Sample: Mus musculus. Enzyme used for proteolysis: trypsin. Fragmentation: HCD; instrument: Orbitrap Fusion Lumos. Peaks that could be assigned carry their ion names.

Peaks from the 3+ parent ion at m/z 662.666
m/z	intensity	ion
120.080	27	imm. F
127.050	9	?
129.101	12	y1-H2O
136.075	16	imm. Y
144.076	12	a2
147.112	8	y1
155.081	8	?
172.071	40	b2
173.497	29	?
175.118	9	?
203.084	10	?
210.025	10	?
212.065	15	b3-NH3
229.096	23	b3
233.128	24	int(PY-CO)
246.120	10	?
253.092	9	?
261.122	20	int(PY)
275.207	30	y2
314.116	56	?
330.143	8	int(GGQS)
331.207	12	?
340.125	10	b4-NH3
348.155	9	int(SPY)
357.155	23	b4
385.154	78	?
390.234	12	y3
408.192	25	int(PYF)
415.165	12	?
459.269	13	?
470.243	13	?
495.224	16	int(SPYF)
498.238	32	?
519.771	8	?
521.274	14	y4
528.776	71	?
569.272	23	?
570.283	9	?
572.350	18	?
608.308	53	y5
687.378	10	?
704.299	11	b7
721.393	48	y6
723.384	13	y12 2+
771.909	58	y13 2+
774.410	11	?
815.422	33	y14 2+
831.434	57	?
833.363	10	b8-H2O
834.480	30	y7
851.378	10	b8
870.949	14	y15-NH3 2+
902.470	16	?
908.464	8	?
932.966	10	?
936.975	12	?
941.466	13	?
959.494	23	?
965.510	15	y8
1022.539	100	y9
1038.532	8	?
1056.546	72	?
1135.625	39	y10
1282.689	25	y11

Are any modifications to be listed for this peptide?
None.

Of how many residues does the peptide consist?
Residues: 18.

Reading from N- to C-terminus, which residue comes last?
Lysine, symbol K.

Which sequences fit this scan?
NGGQSPYFIGMLISMDKK 99%

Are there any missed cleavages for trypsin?
1 altogether: after K17.

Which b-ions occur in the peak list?
b2, b3, b4, b7 and b8.

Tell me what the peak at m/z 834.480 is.
The ion at m/z 834.480 is y7, corresponding to the last 7 residues (LISMDKK), charge 1+.

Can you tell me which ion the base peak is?
The peak at m/z 1022.539 is y9: the last 9 residues (GMLISMDKK), charge 1+.